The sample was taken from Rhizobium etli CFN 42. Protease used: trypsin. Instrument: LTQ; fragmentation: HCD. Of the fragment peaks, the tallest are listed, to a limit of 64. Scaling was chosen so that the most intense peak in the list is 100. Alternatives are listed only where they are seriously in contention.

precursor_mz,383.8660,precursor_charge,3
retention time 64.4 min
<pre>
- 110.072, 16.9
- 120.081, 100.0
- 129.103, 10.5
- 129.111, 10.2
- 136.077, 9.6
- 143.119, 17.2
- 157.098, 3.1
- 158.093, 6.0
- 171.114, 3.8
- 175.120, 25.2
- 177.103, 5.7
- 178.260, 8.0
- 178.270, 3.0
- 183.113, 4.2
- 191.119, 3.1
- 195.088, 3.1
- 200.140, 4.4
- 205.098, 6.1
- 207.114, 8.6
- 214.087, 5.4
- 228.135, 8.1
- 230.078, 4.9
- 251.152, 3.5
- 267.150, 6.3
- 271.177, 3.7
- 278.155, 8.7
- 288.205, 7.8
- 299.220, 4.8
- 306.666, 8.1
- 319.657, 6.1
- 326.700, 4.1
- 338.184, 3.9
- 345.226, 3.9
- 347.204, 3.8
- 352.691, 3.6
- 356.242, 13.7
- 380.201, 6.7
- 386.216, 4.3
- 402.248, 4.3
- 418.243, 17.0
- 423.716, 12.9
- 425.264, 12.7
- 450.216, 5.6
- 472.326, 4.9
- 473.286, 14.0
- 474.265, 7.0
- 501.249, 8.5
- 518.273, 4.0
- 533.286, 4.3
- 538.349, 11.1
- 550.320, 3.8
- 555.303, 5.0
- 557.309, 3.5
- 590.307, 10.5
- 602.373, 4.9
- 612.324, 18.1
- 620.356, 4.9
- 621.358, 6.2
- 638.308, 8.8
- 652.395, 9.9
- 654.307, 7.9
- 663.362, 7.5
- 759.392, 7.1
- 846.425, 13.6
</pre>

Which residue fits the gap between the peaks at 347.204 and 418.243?
The distance between the peaks is 71.039, which fits the residue mass of alanine (A), 71.037.

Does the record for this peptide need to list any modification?
No, nothing to report.

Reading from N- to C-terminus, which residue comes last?
Residue: arginine (R).

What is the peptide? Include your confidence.
FGVSFGHAATR
Estimated confidence: 99%
Runners-up: none in contention

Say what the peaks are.
110.072: immonium H
120.081: immonium F
129.103: int. GV-CO
157.098: int. GV
158.093: y1-NH3
175.120: y1
177.103: a2
195.088: int. GH
205.098: b2
278.155: y5++
306.666: y6++
347.204: y3
380.201: y7++
418.243: y4
423.716: y8++
555.303: y5
612.324: y6
759.392: y7
846.425: y8
Probable second peptide in the scan: FFAGAVR, charge 2, m/z 384.22; its peaks: y3 345.226, y4 402.248, y5 473.286, y6 620.356